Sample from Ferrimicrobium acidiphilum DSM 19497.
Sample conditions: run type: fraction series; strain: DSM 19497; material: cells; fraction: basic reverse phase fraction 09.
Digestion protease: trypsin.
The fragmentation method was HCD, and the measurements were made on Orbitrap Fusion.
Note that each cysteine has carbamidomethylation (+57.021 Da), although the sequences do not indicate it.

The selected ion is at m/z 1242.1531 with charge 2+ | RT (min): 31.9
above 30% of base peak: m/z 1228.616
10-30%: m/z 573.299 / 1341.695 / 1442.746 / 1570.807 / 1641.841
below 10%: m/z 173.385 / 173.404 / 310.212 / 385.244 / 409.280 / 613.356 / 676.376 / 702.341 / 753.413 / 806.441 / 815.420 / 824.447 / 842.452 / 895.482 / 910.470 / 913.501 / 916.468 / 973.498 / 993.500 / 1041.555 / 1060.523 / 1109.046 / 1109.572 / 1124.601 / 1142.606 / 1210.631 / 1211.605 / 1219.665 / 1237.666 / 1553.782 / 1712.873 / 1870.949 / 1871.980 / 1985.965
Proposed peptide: IITVADGTAAQTIPASGTIEPATER (0.99)
Modifications: none; Share of listed intensity explained: 90%; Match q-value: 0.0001; Order not shown by the fragments: I1-A5, G7-T8, P14-A15, P21-R25
Fragment annotation:
b3-H2O: 310.212
ITVA internal: 385.244
b4-H2O: 409.280
y5: 573.299
b6: 613.356
y6: 702.341
b8-H2O: 753.413
y7: 815.420
b9-H2O: 824.447
b9: 842.452
b10-H2O: 895.482
b10: 913.501
y8: 916.468
y9: 973.498
y20++: 993.500
b11: 1041.555
y10: 1060.523
b12-H2O: 1124.601
b12: 1142.606
y12-NH3: 1211.605
y12: 1228.616
b13-H2O: 1237.666
y13: 1341.695
y14: 1442.746
y15-NH3: 1553.782
y15: 1570.807
y16: 1641.841
y17: 1712.873
y19: 1870.949
y20: 1985.965